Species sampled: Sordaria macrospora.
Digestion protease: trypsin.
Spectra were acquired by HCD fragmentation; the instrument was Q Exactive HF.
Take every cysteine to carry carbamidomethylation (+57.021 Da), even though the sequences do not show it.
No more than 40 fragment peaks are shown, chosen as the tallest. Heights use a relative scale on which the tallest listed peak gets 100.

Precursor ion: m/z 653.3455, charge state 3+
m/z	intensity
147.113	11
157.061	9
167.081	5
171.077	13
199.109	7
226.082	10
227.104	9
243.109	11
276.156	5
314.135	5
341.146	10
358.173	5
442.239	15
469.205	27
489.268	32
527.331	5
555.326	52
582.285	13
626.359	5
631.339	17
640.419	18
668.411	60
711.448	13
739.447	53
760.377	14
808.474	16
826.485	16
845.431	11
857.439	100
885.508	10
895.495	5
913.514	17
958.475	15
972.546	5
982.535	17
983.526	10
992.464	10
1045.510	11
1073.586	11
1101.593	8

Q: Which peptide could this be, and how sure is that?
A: VRGELIASSSTPENQIEK
Confidence: 0.99

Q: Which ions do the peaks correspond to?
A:
147.113  y1
199.109  int. TP
227.104  int. PE
243.109  int. NQ
276.156  y2
341.146  int. PEN
442.239  b4
469.205  int. PENQ
527.331  a5
555.326  b5
631.339  y5
640.419  a6
668.411  b6
711.448  a7
739.447  b7
760.377  y6
808.474  b8-H2O
826.485  b8
857.439  y7
895.495  b9-H2O
913.514  b9
958.475  y8
982.535  b10-H2O
983.526  b10-NH3
1045.510  y9
1101.593  b11

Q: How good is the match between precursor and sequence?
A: The calculated m/z comes out at 653.3445, for an error of +1.5 ppm.

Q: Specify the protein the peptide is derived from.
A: Pyridoxal phosphate homeostasis protein (SMACR_09360, A0A8S8Z9W3), residues 123 to 140.